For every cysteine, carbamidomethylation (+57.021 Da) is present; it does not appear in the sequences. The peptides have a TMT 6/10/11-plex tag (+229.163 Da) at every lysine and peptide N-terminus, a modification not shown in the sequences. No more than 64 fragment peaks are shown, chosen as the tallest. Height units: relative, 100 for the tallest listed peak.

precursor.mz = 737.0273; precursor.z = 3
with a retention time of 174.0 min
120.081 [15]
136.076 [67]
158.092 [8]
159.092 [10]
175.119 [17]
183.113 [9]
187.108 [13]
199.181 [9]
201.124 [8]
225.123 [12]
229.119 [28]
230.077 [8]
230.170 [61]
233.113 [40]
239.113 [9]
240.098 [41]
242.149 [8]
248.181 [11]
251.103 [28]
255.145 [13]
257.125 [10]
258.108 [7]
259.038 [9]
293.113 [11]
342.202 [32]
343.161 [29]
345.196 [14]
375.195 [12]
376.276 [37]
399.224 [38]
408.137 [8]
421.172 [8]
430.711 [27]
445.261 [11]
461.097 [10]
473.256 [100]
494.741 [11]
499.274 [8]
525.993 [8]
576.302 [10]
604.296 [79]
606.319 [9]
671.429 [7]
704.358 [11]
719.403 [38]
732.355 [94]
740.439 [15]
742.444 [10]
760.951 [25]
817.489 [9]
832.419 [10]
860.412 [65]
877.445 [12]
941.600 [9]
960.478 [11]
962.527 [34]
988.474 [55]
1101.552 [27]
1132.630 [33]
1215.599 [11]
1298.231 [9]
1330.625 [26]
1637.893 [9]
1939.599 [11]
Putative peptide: DQMQQQLNDYEQLLDV - almost certain, 99%
Modified residues: only the fixed ones
Mass error: +1.3 ppm
Bonds covered: 10 of 15
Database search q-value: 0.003
Taxon: Homo sapiens
Termini: one end was not made by the enzyme
Interpreted peaks:
  233.113 y2
  345.196 b1
  473.256 b2
  604.296 b3
  732.355 b4
  860.412 b5
  988.474 b6
  1101.552 b7
  1215.599 b8
  1330.625 b9
  445.261 a2
  576.302 a3
  704.358 a4
  832.419 a5
  960.478 a6
  201.124 internal LD-CO
  229.119 internal LD
  230.077 internal ND
  240.098 internal EQ-H2O
  242.149 internal QL
  257.125 internal QQ
  258.108 internal EQ
  293.113 internal YE
  342.202 internal LLD
  343.161 internal LND
  408.137 internal DYE
  421.172 internal YEQ
  136.076 immonium Y
  230.170 cleaved tag

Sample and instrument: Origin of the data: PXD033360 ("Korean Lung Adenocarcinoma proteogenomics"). organism=Homo sapiens. The sample: material: lung tissue; clinical group: never-smoker lung adenocarcinoma without EGFR or ALK alteration; extract: tryptic peptides, high-pH reversed-phase fraction, global proteome; fraction: 10. The peptides come from proteins digested with trypsin. Instrument: Q Exactive, HCD.